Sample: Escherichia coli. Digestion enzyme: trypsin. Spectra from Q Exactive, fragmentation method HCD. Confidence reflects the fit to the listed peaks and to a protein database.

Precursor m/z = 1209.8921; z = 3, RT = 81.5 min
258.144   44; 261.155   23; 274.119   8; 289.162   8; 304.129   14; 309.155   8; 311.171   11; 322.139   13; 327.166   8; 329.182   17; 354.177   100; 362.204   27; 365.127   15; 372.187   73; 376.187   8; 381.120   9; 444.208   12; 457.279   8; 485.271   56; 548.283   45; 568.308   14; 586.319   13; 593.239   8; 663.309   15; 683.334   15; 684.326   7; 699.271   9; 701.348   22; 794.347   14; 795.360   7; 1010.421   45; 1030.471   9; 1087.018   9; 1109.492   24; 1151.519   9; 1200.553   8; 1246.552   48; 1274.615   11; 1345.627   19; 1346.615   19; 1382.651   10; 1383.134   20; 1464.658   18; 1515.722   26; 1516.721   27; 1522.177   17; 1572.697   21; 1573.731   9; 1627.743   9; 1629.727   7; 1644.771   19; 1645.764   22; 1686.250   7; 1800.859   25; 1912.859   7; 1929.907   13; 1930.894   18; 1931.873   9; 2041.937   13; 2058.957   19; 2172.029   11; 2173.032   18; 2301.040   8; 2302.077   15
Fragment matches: 261.155: y2 +NK; 362.204: y3 +T; 548.283: y4 +W; 663.309: y5 +D; 794.347: y6 +M; 1010.421: y8 +SE; 1109.492: y9 +V; 1246.552: y10 +H; 1345.627: y11 +V; 1515.722: y13 +GL; 1644.771: y14 +E; 1800.859: y16 +GV; 1929.907: y17 +E; 2058.957: y18 +E; 2172.029: y19 +I; 258.144: b2 +[Carbamidomethyl]-VT; 372.187: b3 +N; 485.271: b4 +L; 586.319: b5 +T; 701.348: b6 +D; 1627.743: y14-NH3; 1912.859: y17-NH3; 354.177: b3-H2O; 568.308: b5-H2O; 683.334: b6-H2O; 684.326: b6-NH3; 457.279: a4; 311.171: int TNL-H2O; 329.182: int TNL; 365.127: int GC[Carbamidomethyl]F; 376.187: int FVE; 381.120: int YGC[Carbamidomethyl]; 444.208: int NLTD; 1516.721: y13 M+1; 1645.764: y14 M+1; 1930.894: y17 M+1; 2173.032: y19 M+1
Candidate peptides:
  [Carbamidomethyl]-VTNLTDYGC[Carbamidomethyl]FVEIEEGVEGLVHVSEMDWTNK, 0.75
Observed mass: 3626.654 Da